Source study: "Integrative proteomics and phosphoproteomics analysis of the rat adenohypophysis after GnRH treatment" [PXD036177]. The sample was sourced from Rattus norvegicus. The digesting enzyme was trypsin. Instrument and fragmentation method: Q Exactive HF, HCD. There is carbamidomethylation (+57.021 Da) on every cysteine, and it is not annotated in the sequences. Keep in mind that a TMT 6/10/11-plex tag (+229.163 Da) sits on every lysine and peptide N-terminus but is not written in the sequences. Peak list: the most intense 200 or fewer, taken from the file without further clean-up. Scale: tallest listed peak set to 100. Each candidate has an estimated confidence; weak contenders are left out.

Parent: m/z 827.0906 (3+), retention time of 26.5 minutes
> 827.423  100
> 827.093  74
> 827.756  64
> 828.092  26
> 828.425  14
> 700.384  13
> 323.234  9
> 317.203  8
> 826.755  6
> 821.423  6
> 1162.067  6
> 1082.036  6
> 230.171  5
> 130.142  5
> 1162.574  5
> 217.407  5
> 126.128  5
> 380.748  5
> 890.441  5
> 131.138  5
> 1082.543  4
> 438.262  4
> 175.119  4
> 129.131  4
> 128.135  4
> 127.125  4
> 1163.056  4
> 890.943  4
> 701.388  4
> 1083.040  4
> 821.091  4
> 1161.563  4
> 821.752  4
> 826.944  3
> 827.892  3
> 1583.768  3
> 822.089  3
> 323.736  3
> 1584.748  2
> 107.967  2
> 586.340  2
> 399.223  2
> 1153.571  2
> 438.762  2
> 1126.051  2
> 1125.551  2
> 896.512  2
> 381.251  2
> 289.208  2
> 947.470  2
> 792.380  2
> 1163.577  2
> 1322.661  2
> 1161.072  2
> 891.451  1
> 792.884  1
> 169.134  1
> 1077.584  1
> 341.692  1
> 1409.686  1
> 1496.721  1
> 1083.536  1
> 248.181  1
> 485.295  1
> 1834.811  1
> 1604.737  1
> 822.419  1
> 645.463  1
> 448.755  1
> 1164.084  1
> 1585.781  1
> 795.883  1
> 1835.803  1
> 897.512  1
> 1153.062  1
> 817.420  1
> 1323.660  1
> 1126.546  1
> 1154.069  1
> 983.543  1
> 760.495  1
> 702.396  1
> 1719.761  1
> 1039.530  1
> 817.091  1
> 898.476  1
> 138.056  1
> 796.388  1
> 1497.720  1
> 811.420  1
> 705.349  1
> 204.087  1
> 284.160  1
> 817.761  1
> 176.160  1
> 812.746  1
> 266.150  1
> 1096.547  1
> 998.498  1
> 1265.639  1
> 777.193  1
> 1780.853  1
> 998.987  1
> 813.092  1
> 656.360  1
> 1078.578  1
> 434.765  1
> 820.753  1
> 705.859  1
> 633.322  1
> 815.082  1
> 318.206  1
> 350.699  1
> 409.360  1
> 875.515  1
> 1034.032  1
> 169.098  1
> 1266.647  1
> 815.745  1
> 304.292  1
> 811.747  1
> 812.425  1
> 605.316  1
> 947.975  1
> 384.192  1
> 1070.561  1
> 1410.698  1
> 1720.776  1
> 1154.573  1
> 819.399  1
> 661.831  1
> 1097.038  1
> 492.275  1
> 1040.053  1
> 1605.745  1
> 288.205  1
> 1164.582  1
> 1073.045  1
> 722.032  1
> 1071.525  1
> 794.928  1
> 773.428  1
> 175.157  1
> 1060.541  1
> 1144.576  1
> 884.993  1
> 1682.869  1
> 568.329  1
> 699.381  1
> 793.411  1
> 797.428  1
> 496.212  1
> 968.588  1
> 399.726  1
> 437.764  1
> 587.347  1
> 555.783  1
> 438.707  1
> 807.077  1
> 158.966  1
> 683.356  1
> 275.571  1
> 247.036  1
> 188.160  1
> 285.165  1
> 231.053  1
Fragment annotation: precursor+++ isotope at 827.423; precursor+++ at 827.093; precursor+++ 2nd isotope at 827.756; precursor+++ 3rd isotope at 828.092; b5 at 700.384; y3++ at 323.234; b1 at 317.203; precursor-H2O+++ isotope at 821.423; y19++ at 1082.036; whole tag at 230.171; tag reporter at 130.142; tag reporter at 126.128; y4++ at 380.748; y15++ at 890.441; tag reporter at 131.138; y19++ isotope at 1082.543; y5++ at 438.262; y1 at 175.119; tag reporter at 129.131; tag reporter at 128.135; tag reporter at 127.125; y15++ isotope at 890.943; b5 isotope at 701.388; y19++ 2nd isotope at 1083.040; precursor-H2O+++ at 821.091; precursor-H2O+++ 2nd isotope at 821.752; y13 at 1583.768; precursor-H2O+++ 3rd isotope at 822.089; y3++ isotope at 323.736; b4 at 586.340; b19++ isotope at 1153.571; y5++ isotope at 438.762; b7 at 896.512; y4++ isotope at 381.251; a1 at 289.208; y16++ at 947.470; y13++ at 792.380; y10 at 1322.661; y15++ 2nd isotope at 891.451; y13++ isotope at 792.884; y7 at 1077.584; y11 at 1409.686; y12 at 1496.721; y19++ 3rd isotope at 1083.536; b3 at 485.295; b17 at 1834.811; b15 at 1604.737; y3 at 645.463; b17 isotope at 1835.803; b7 isotope at 897.512; b19++ at 1153.062; y10 isotope at 1323.660; b19++ 2nd isotope at 1154.069; b8 at 983.543; y4 at 760.495; b5 2nd isotope at 702.396; b16 at 1719.761; y12 isotope at 1497.720; y11++ at 705.349; int PVS at 284.160; int PVS-H2O at 266.150; b18++ at 1096.547; y9 at 1265.639; y7 isotope at 1078.578; y9++ at 633.322; b1 isotope at 318.206; y5 at 875.515; int PA at 169.098; y9 isotope at 1266.647; y16++ isotope at 947.975; int PATN at 384.192; b9 at 1070.561; y11 isotope at 1410.698; b16 isotope at 1720.776; b19++ 3rd isotope at 1154.573; y10++ at 661.831; b15 isotope at 1605.745; y2 at 288.205; y19-H2O++ at 1073.045; y7-NH3 at 1060.541; b19-NH3++ at 1144.576; b4-H2O at 568.329; b6 at 797.428; b4 isotope at 587.347; b5-NH3 at 683.356
Best hit: SPATNPVSSSGGMSDDDKIR
Confidence in the match: 0.99
Next best: nothing close
Formula: C96[13C]8H173N27[15N]2O38S
Monoisotopic mass: 2478.2426 Da
Error: +3.0 ppm
Bond coverage: 16 of 19
Precursor neutral mass: 2478.250 Da